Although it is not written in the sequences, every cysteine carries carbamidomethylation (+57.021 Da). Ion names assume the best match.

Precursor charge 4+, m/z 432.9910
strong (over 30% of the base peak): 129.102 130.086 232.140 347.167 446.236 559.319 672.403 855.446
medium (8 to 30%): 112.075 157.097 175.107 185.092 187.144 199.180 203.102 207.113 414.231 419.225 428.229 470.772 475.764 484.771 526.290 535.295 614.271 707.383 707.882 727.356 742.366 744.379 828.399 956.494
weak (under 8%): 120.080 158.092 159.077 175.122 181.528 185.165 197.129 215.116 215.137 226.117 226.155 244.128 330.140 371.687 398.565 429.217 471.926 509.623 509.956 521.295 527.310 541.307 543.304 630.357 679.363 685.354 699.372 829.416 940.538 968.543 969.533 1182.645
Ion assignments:
232.140 y2 +GR
347.167 y3 +D
446.236 y4 +V
559.319 y5 +I
672.403 y6 +L
707.383 y13++
471.926 y13+++
509.623 y14+++ +L
543.304 y15+++ +T
203.102 b2 +TT
158.092 y1-NH3
215.116 y2-NH3
330.140 y3-NH3
428.229 y4-H2O
541.307 y5-H2O
185.092 b2-H2O
175.107 a2
187.144 int. TL-CO
197.129 int. TL-H2O
215.137 int. TL
244.128 int. DK
509.956 y14+++ M+1
707.882 y13++ M+1
Peptide candidates:
* TTLGPRGMDKLIVDGR | confident
PTMs: none; Molecular formula: C73H129N23O23S; Bonds covered: 8 of 15; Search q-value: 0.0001; Protein match: T-complex protein 1 subunit eta (CCT7, Q99832); Residues: 38-53; Organism: Homo sapiens; Precursor neutral mass: 1727.935 Da; Stretches of unproven order: G4-K10, G15-R16

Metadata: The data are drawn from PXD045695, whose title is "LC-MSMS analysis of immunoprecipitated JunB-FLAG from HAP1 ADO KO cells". Species of origin: Homo sapiens. Digestion was done with trypsin. Acquired on Orbitrap Eclipse with HCD.